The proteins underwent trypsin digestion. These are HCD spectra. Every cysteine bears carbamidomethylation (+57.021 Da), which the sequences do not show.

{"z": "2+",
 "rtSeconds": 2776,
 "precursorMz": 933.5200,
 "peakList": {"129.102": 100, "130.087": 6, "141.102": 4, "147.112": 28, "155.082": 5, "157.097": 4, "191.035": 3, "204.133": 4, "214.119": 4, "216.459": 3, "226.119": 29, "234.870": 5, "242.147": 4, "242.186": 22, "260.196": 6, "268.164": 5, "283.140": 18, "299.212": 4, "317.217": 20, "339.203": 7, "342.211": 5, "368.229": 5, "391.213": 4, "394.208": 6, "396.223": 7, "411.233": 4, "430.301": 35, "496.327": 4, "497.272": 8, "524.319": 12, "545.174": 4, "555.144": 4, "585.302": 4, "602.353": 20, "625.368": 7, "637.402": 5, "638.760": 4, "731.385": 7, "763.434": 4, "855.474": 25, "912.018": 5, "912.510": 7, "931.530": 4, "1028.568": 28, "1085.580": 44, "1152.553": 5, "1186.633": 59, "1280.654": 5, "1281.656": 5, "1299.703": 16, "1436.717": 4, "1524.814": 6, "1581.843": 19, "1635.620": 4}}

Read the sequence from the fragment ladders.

The precursor ion at m/z 933.5200 carries charge 2+, so its neutral mass is 1865.025 Da.

From the C-terminus, the y series, with water plus one proton (19.018) as its origin:
y1 147.112: +128.094 = K
y2 260.196: +113.084 = L/I
y3 317.217: +57.021 = G
y4 430.301: +113.084 = L/I
y6 602.353: +172.052 = tentatively D + G, order unknown
y7 731.385: +129.032 = E
y(n) 1028.568: +297.183 = unidentified residues
y(n) 1085.580: +57.012 = G
y(n) 1186.633: +101.053 = T
y(n) 1299.703: +113.070 = L/I
y(n) 1524.814: +225.111 = tentatively P + Q, order unknown
y(n) 1581.843: +57.029 = G
Last y ion to whole peptide (MH+): 284.19 = tentatively K + R, order unknown

With a proton (1.007) as the starting point, the b ladder from the N-terminus reads:
b(n) 157.097: +156.090 = tentatively R, or G + V, order unknown
b(n) 342.211: +185.114 = tentatively G + K, order unknown
b(n) 1436.717: +1094.506 = unidentified residues

Across the two ladders, b 157.097 to the complement of y 1581.843: 128.10 = K

That gives <156.090>KG<225.111>LTG<297.183>E<172.052>LGLK; these steps do not settle the rest. Any L could be I.

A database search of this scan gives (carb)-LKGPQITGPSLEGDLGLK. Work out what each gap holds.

156.090 = (carb)-L (calculated 156.090)
225.111 = PQ (calculated 225.111)
297.183 = PSL (calculated 297.169)
172.052 = GD (calculated 172.048)
Whole peptide: calculated 1865.026 Da, measured 1865.025.

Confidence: 99%
Annotation: {"a_1": 129.102, "y_12": 1186.633, "y_11": 1085.580, "y_4": 430.301, "int(PQ)": 226.119, "y_10": 1028.568, "y_1": 147.112, "y_17^2": 855.474, "y_2-H2O": 242.186, "y_3": 317.217, "y_6": 602.353, "y_16": 1581.843, "int(GPQ)": 283.140, "y_13": 1299.703, "int(PQITG)": 497.272, "int(GPQI)": 396.223, "int(PQI)": 339.203, "y_7": 731.385, "y_15": 1524.814, "y_1-NH3": 130.087, "y_2": 260.196, "b_2-NH3": 268.164, "b_3": 342.211, "int(GP)": 155.082, "int(QI)": 242.147, "b_14": 1436.717, "int(KGPQ)": 411.233, "y_12-NH3^2": 585.302, "b_7-H2O": 763.434, "b_1": 157.097}